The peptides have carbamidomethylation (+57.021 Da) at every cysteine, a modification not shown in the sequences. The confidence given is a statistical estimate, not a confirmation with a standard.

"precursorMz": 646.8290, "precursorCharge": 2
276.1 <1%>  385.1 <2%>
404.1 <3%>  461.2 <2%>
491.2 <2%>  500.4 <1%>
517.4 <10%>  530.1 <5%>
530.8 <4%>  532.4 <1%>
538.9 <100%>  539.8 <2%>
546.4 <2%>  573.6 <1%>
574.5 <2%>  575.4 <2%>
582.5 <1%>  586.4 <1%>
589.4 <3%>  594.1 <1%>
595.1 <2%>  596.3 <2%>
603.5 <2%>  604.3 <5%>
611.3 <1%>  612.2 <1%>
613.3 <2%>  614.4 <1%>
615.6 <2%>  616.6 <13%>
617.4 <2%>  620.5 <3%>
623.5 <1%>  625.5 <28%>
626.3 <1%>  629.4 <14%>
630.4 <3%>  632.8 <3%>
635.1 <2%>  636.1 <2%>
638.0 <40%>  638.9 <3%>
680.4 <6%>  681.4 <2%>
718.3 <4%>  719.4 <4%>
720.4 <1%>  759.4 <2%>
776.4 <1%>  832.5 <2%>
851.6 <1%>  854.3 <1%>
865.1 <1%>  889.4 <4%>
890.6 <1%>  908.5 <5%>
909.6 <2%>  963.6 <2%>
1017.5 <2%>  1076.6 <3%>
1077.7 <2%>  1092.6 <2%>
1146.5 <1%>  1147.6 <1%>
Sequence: DTPAGK(+43.01)YLQEK - 90%
Mods: carbamylation on K6
Backbone bonds with an ion: 7 of 10
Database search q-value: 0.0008
Protein's organism: Bacillus subtilis
Order taken from the database: P3-A4, G5-K6, E10-K11
Assigned peaks:
276.1 <1%> [n/a]  385.1 <2%> [n/a]
404.1 <3%> [y3]  461.2 <2%> [n/a]
491.2 <2%> [n/a]  500.4 <1%> [n/a]
517.4 <10%> [y4]  530.1 <5%> [n/a]
530.8 <4%> [n/a]  532.4 <1%> [n/a]
538.9 <100%> [y9(2+)]  539.8 <2%> [n/a]
546.4 <2%> [n/a]  573.6 <1%> [n/a]
574.5 <2%> [n/a]  575.4 <2%> [n/a]
582.5 <1%> [n/a]  586.4 <1%> [n/a]
589.4 <3%> [y10(2+)]  594.1 <1%> [n/a]
595.1 <2%> [n/a]  596.3 <2%> [n/a]
603.5 <2%> [n/a]  604.3 <5%> [n/a]
611.3 <1%> [n/a]  612.2 <1%> [n/a]
613.3 <2%> [n/a]  614.4 <1%> [n/a]
615.6 <2%> [n/a]  616.6 <13%> [n/a]
617.4 <2%> [n/a]  620.5 <3%> [n/a]
623.5 <1%> [n/a]  625.5 <28%> [n/a]
626.3 <1%> [n/a]  629.4 <14%> [n/a]
630.4 <3%> [n/a]  632.8 <3%> [n/a]
635.1 <2%> [n/a]  636.1 <2%> [n/a]
638.0 <40%> [parent-18(2+)]  638.9 <3%> [n/a]
680.4 <6%> [y5]  681.4 <2%> [y5 M+1]
718.3 <4%> [n/a]  719.4 <4%> [n/a]
720.4 <1%> [n/a]  759.4 <2%> [n/a]
776.4 <1%> [n/a]  832.5 <2%> [n/a]
851.6 <1%> [n/a]  854.3 <1%> [n/a]
865.1 <1%> [n/a]  889.4 <4%> [b8]
890.6 <1%> [n/a]  908.5 <5%> [y7]
909.6 <2%> [y7 M+1]  963.6 <2%> [n/a]
1017.5 <2%> [b9]  1076.6 <3%> [y9]
1077.7 <2%> [y9 M+1]  1092.6 <2%> [n/a]
1146.5 <1%> [n/a]  1147.6 <1%> [n/a]

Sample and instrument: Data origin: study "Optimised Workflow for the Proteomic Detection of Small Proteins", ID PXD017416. The sample is from Bacillus subtilis subsp. subtilis str. 168. Sample details: strain: 168 trp+; material: cells; extract: Lys-C digest; method: LTQ Orbitrap Elite, CID. Fragmentation method: CID. Fragment m/z values are accurate only to about 0.5.